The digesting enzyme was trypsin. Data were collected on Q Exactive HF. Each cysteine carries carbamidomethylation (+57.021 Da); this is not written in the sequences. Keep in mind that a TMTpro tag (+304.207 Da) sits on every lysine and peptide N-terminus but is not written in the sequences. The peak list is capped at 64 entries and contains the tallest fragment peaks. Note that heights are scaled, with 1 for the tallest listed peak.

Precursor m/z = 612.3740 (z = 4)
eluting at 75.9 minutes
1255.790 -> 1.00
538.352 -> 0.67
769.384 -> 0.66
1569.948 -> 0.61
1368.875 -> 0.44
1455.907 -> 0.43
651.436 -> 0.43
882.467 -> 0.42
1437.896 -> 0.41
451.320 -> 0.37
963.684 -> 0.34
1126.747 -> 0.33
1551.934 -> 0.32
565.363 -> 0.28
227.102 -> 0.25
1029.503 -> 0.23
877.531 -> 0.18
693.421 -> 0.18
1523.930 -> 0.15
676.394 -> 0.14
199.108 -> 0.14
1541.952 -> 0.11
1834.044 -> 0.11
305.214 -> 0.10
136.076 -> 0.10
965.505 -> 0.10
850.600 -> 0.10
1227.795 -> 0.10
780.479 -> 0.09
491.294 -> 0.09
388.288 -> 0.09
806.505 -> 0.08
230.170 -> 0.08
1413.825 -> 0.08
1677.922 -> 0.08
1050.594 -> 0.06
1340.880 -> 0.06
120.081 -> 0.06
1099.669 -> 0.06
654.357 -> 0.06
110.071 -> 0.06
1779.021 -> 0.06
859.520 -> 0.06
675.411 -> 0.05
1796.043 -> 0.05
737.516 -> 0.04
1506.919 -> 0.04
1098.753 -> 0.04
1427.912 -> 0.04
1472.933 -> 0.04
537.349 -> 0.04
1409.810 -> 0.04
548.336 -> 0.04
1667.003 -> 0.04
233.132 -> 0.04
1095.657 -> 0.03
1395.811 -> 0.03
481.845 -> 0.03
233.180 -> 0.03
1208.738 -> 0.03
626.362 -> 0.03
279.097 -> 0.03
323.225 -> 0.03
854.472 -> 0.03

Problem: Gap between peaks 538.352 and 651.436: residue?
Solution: A gap of 113.084 fits leucine or isoleucine (L/I), residue mass 113.084.

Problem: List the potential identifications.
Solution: {"KLLYELSNPEISK": "99%"}

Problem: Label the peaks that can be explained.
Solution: immonium Y = 136.08; PE-CO internal = 199.11; PE internal = 227.10; cleaved tag = 305.21; y1+ = 451.32; y2+ = 538.35; y3+ = 651.44; b1+ = 737.52; y4+ = 780.48; b2+ = 850.60; y5-H2O+ = 859.52; y5+ = 877.53; b3+ = 963.68; a4+ = 1098.75; b4+ = 1126.75; a5+ = 1227.80; b5+ = 1255.79; a6+ = 1340.88; b6+ = 1368.88; a7+ = 1427.91; b7-H2O+ = 1437.90; b7+ = 1455.91; a8+ = 1541.95; b8-H2O+ = 1551.93; b8+ = 1569.95; b9+ = 1667.00; b10-NH3+ = 1779.02; b10+ = 1796.04

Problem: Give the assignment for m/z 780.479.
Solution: m/z 780.479 = y4+; the last 4 residues (EISK), charge 1+.

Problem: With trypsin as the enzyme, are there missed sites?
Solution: n = 1; after K1.

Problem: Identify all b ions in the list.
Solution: b1, b2, b3, b4, b5, b6, b7, b8, b9 and b10.